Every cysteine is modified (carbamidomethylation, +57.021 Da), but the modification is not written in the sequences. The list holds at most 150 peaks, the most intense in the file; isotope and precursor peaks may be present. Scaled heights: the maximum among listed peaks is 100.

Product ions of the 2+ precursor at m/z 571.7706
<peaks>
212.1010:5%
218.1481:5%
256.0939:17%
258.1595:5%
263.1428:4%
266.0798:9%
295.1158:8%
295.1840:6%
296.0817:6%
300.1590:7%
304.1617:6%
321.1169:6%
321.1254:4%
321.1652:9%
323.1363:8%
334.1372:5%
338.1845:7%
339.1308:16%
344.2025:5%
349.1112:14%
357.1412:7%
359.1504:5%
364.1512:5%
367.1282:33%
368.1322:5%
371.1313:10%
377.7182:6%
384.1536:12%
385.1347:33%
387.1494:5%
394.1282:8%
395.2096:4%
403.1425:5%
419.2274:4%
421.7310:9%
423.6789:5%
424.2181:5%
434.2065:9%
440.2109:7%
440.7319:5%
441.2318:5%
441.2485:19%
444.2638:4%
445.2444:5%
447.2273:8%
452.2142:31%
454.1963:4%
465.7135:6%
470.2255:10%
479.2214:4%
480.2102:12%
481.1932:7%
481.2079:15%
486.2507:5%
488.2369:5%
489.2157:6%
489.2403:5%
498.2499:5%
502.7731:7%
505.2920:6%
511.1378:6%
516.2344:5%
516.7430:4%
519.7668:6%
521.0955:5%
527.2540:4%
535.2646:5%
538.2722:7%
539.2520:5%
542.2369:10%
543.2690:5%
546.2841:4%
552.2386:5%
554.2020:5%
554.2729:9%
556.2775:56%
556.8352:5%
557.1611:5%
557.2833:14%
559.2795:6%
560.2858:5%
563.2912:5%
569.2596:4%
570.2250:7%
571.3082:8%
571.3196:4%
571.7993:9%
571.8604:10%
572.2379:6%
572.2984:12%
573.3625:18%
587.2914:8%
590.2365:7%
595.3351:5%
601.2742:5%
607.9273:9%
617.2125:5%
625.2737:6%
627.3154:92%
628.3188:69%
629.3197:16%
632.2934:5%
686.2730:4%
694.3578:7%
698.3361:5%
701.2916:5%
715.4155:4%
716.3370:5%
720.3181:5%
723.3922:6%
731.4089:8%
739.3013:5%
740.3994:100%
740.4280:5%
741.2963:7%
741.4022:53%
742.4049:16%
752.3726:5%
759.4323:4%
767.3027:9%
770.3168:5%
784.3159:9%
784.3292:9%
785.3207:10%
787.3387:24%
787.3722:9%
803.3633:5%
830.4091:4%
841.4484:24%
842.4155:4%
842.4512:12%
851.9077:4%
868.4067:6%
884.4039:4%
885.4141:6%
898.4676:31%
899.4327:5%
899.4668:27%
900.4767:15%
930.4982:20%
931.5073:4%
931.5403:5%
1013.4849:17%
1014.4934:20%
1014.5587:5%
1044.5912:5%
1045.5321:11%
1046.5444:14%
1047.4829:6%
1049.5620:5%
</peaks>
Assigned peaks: 441.2485 y3+ | 556.2775 y4+ | 627.3154 y5+ | 740.3994 y6+ | 841.4484 y7+ | 898.4676 y8+ | 1013.4849 y9+ | 403.1425 b4+ | 516.2344 b5+ | 424.2181 y3-NH3+ | 538.2722 y4-H2O+ | 539.2520 y4-NH3+ | 440.7319 y8-H2O++ | 498.2499 y9-H2O++ | 385.1347 b4-H2O+ | 569.2596 b6-H2O+ | 488.2369 a5+ | 447.2273 int. LADF | 481.2079 int. ADFF | 441.2318 y8-H2O++ isotope | 557.2833 y4+ isotope | 628.3188 y5+ isotope | 629.3197 y5+ 2nd isotope | 741.4022 y6+ isotope | 742.4049 y6+ 2nd isotope | 842.4512 y7+ isotope | 899.4668 y8+ isotope | 900.4767 y8+ 2nd isotope | 1014.4934 y9+ isotope
First choice: EDGTLADFFK [firm, 99%]
Modifications: none
Calculated mass: 1141.5292 Da
Mass error: -2.2 ppm
Intensity explained: 44%
Bonds covered: 7 of 9
Observed mass: 1141.527 Da

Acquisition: Source organism: Adineta vaga. Enzyme: trypsin. The measurements were made on timsTOF Pro.